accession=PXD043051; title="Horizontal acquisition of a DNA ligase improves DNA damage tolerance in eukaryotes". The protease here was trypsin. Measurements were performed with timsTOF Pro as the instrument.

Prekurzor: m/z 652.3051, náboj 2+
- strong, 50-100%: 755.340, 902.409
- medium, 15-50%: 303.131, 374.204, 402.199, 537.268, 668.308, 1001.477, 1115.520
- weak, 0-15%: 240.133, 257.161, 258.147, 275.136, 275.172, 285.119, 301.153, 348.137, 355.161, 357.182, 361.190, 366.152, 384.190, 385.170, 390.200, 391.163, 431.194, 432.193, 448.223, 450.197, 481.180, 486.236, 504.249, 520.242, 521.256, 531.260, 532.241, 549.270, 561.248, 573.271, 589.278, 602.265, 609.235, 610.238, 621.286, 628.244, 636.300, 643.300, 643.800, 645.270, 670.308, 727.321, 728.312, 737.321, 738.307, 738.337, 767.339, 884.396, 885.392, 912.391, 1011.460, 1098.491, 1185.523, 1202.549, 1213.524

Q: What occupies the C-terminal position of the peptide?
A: K, that is, lysine.

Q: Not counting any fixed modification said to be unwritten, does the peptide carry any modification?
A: Nope.

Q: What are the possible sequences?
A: TSNVFSMFDQK (very strong)

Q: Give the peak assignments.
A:
* 257.16 = y2-18
* 258.15 = y2-17
* 275.14 = a3
* 275.17 = y2
* 285.12 = b3-18
* 301.15 = internal-SNV
* 303.13 = b3
* 348.14 = internal-FSM-18
* 361.19 = internal-NVF
* 366.15 = internal-FSM
* 374.20 = a4
* 384.19 = b4-18
* 385.17 = b4-17
* 390.20 = y3
* 391.16 = internal-FDQ
* 402.20 = b4
* 448.22 = internal-SNVF
* 520.24 = y4-17
* 531.26 = b5-18
* 532.24 = b5-17
* 537.27 = y4
* 549.27 = b5
* 636.30 = b6
* 643.30 = prec-18(2+)
* 668.31 = y5
* 738.31 = y6-17
* 755.34 = y6
* 767.34 = b7
* 884.40 = y7-18
* 902.41 = y7
* 1001.48 = y8
* 1098.49 = y9-17
* 1115.52 = y9
* 1185.52 = y10-17
* 1202.55 = y10

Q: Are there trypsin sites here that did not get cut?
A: No, none.

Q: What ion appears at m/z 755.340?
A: m/z 755.340 is labelled y6, which refers to the last 6 residues (SMFDQK), charge 1+.

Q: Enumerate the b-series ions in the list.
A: b3, b4, b5, b6 and b7.

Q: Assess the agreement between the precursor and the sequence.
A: Error +3.2 ppm vs. calculated m/z 652.3030.